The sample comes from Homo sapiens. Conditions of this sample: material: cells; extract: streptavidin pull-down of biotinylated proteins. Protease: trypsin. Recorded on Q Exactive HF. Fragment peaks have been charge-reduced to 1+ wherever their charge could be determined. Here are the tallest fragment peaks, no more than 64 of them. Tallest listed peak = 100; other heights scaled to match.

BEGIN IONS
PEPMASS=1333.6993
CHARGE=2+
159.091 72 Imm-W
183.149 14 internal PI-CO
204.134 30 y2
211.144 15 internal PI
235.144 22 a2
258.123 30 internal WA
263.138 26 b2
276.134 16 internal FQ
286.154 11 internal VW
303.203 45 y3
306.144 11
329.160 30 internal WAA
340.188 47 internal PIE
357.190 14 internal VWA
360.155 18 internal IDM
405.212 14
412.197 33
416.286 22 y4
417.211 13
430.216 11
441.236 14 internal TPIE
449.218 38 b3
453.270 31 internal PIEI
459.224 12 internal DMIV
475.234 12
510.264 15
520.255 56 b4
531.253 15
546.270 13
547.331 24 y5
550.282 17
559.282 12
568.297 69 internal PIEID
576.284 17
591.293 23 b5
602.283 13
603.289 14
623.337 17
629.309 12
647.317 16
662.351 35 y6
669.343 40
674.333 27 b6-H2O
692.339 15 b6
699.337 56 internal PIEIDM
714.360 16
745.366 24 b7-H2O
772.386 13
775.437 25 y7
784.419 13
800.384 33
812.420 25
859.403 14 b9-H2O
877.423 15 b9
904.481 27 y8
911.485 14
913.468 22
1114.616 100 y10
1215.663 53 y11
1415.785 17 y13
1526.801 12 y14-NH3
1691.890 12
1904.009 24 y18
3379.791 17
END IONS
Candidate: YVWAATAGGVFQSITPIEIDMIVGK
Match confidence: 0.99
Other candidates: nothing close
Mass error: +0.6 ppm | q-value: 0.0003